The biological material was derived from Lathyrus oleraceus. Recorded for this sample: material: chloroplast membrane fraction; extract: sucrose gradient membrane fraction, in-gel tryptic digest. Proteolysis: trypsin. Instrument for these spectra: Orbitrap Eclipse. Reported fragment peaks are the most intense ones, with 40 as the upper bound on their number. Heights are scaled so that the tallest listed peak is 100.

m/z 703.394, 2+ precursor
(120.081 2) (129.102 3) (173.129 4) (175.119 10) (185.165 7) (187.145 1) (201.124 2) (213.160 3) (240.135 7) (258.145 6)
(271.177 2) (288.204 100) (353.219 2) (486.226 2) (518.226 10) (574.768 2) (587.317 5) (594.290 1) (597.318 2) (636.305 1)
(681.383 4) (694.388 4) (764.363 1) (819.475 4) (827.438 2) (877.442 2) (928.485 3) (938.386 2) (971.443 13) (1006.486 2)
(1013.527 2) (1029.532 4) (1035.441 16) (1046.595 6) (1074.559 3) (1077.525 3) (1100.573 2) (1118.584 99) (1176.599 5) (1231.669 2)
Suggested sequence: IVFTTTRPSDIR
Probability correct: 90%
Mods: none; Bonds covered: 4 of 11; Source protein: ATP-dependent zinc metalloprotease FTSH 9 (KIW84_054568, A0A9D4WTE8); Position in protein: 226-237; Species: Pisum sativum; Order not fixed by the main ion series: I1-V2, F3-R7, P8-D10
Peaks accounted for:
immonium F	120.081
y_1	175.119
a_2	185.165
b_2	213.160
y_2-NH3	271.177
y_2	288.204
y_5	587.317
y_10++	597.318
precursor-H2O++	694.388
b_7	819.475
y_7-NH3	827.438
y_8-NH3	928.485
y_9-NH3	1029.532
b_10-H2O	1100.573
b_10	1118.584
y_10-NH3	1176.599
b_11	1231.669
Looks chimeric with: SLQAELQM[+15.9949]QDVK [z=2] - b_2 201.124, y_5 636.305, y_6 764.363, y_7 877.442, y_8 1006.486, y_9 1077.525